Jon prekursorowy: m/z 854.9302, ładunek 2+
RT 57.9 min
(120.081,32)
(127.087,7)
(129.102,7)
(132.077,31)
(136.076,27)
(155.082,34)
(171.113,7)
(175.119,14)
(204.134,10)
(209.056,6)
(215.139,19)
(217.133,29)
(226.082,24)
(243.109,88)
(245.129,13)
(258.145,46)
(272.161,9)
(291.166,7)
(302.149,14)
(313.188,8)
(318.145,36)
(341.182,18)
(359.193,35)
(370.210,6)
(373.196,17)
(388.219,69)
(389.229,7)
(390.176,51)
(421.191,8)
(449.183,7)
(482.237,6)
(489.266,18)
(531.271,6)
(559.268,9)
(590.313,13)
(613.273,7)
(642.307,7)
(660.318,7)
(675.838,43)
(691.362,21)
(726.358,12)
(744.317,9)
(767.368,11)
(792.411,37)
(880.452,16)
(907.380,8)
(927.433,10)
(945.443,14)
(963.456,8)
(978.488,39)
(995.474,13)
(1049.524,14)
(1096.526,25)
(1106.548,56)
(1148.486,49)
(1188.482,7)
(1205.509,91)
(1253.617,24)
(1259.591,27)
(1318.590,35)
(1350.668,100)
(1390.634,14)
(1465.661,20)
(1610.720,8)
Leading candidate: SGLTPFGAWTTTTPSGK
Match probability: 0.99
Competing matches: none close
Theoretical neutral mass: 1707.8468 Da
Precursor error: -0.6 ppm
Matched intensity: 49%
Bond coverage: 13 of 16
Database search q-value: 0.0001
Order taken from the database: S1-L3, G16-K17
Matched peaks: immonium F (120.081); y1-H2O (129.102); int. GL (171.113); y2 (204.134); int. LT (215.139); int. PF-CO (217.133); int. PF (245.129); b3 (258.145); int. GLT (272.161); y3 (291.166); int. PFG (302.149); b4-H2O (341.182); b4 (359.193); y4-H2O (370.210); y4 (388.219); y5 (489.266); int. PFGAW (559.268); y6 (590.313); int. PFGAWT (660.318); y13²⁺ (675.838); y7 (691.362); y14²⁺ (726.358); y8 (792.411); y9 (978.488); y10 (1049.524); y11 (1106.548); y12 (1253.617); y13 (1350.668)

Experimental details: Conditions of this sample: organism: Metallosphaera javensis; material: whole cells; treatment: none (host monoculture). Protease for the digest: trypsin. These are HCD spectra acquired on Orbitrap Exploris 480.